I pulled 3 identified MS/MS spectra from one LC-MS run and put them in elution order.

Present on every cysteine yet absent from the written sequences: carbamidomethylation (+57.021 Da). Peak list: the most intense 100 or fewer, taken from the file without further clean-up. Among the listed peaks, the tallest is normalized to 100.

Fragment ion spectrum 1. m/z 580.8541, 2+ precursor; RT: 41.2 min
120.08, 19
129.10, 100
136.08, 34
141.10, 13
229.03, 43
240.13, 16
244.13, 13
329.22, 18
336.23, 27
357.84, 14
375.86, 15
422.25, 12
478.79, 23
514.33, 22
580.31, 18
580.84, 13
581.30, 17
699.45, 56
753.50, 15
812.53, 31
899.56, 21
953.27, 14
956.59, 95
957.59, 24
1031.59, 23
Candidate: KRSTLIISGVS (90%)
Modifications: none
Molecular formula: C50H93N15O16
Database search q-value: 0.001
Marked peaks:
244.13 y3-H2O
478.79 b9^2
699.45 b6
812.53 b7
899.56 b8
956.59 b9
957.59 b9 iso1

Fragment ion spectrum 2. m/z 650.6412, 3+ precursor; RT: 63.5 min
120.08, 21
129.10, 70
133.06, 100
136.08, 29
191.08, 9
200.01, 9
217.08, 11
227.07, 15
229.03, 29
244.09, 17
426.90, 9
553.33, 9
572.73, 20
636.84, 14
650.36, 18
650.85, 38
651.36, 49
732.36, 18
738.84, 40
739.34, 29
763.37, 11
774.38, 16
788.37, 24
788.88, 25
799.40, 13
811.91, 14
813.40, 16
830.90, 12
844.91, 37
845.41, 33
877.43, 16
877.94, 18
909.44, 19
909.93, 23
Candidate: KLDLM(+15.99)DEGTDARDVLEN (90%)
Modifications: oxidation on M5
Molecular formula: C79H132N22O33S
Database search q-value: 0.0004
Marked peaks:
133.06 y1
217.08 internal-TD
244.09 y2-H2O
553.33 b5-CH4SO
732.36 b6
738.84 b13^2
739.34 b13^2 iso1
788.37 b14^2
788.88 b14^2 iso1
799.40 y7-NH3
844.91 b15^2
845.41 b15^2 iso1
909.44 b16^2

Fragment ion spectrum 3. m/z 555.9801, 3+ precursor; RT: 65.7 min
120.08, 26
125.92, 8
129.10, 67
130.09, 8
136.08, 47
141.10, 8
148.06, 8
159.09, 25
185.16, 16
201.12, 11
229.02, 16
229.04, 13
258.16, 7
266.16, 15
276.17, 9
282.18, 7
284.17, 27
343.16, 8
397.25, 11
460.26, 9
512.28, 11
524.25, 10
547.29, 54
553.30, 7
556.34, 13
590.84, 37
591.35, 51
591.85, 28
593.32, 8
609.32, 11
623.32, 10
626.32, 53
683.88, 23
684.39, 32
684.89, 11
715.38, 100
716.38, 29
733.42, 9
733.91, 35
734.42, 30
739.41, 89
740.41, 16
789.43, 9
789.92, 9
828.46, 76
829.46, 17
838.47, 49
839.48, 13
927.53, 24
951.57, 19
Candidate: KFVGDPALVLNDIHK (99%)
Modifications: none
Molecular formula: C77H124N20O21
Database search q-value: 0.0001
Marked peaks:
120.08 Imm-F
129.10 y1-H2O
130.09 y1-NH3
258.16 b2-H2O
266.16 y2-H2O
276.17 b2
282.18 internal-PAL
284.17 y2
397.25 y3
512.28 y4
547.29 b5
626.32 y5
715.38 b7
716.38 b7 iso1
739.41 y6
740.41 y6 iso1
828.46 b8
829.46 b8 iso1
838.47 y7
927.53 b9
951.57 y8

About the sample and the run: The analysed material came from Homo sapiens. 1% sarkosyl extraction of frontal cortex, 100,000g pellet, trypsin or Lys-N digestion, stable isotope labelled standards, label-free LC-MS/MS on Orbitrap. The digesting enzyme was Lys-N. Recorded with HCD fragmentation (instrument: Orbitrap Eclipse).